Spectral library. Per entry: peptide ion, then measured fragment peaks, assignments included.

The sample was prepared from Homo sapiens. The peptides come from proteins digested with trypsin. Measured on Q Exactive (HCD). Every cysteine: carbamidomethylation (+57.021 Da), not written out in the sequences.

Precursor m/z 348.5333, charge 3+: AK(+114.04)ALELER
102.056 51 immonium E
110.072 38
115.051 22
115.087 10
116.071 12
120.081 20
129.103 70
130.050 11
130.087 27
136.076 15
141.103 33
147.113 31
157.134 38
163.051 10
169.086 16
173.129 27
175.119 100 y1
178.087 18
185.129 17
188.013 10
189.160 14
197.129 20
199.181 16
201.123 10
206.024 13
207.147 17
209.104 14
212.014 13
213.627 10
215.140 22
216.008 37
219.172 18
232.040 18
232.140 10
234.019 20
235.659 10
243.134 13
250.050 89
260.198 13
267.087 11
269.125 13
269.160 10
271.141 39
285.134 10
286.153 11 y2-H2O
287.136 18 y2-NH3
295.119 18
304.162 53 y2
313.092 11
313.128 18
314.183 31 b2
324.168 19
330.135 20
330.172 22
330.226 12
339.203 12
342.178 21
382.246 13
385.220 41 b3
417.247 87 y3
528.279 42 y4-H2O
546.290 87 y4
659.374 16 y5
730.413 15 y6
Certainty: confident